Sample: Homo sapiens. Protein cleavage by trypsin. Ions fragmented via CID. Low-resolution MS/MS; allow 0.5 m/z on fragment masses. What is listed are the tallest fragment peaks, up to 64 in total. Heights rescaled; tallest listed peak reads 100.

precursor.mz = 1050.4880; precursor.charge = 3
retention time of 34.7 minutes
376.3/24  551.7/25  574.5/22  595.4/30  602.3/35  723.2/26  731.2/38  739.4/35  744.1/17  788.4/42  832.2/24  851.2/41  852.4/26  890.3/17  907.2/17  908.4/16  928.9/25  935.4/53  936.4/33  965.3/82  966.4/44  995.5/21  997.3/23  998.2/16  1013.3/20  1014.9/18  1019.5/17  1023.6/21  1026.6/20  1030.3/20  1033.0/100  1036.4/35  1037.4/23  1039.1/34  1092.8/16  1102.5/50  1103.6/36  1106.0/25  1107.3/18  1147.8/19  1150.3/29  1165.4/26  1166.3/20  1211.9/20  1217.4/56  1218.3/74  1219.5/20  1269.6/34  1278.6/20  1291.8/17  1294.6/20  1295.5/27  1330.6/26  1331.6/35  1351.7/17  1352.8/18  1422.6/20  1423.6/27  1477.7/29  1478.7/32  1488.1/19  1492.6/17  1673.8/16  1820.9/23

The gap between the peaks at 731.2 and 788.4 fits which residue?
Gap: 57.2 | Match: glycine (G) | Residue mass: 57.0

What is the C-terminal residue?
R, arginine.

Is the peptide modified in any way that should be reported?
Yes, specifically a TMT 6/10/11-plex tag on the N-terminus.

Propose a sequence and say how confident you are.
[+229.1629]-GWEEGFTEEGASYFIDHNQQTTAFR
Chance of being right: 99%

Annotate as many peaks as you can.
* 595.4 = y5
* 723.2 = y6 +Q
* 851.2 = y7 +Q
* 965.3 = y8 +N
* 1102.5 = y9 +H
* 551.7 = y9++
* 1217.4 = y10 +D
* 1330.6 = y11 +I
* 1477.7 = y12 +F
* 739.4 = y12++
* 928.9 = y16++
* 602.3 = b3 +[+229.1629]-GWE
* 731.2 = b4 +E
* 788.4 = b5 +G
* 935.4 = b6 +F
* 1036.4 = b7 +T
* 1165.4 = b8 +E
* 1294.6 = b9 +E
* 1351.7 = b10 +G
* 1422.6 = b11 +A
* 1092.8 = b17++
* 1150.3 = b18++ +N
* 1278.6 = b20++ +QQ
* 1488.1 = b24++
* 852.4 = y7 13C
* 936.4 = b6 13C
* 966.4 = y8 13C
* 1037.4 = b7 13C
* 1103.6 = y9 13C
* 1166.3 = b8 13C
* 1478.7 = y12 13C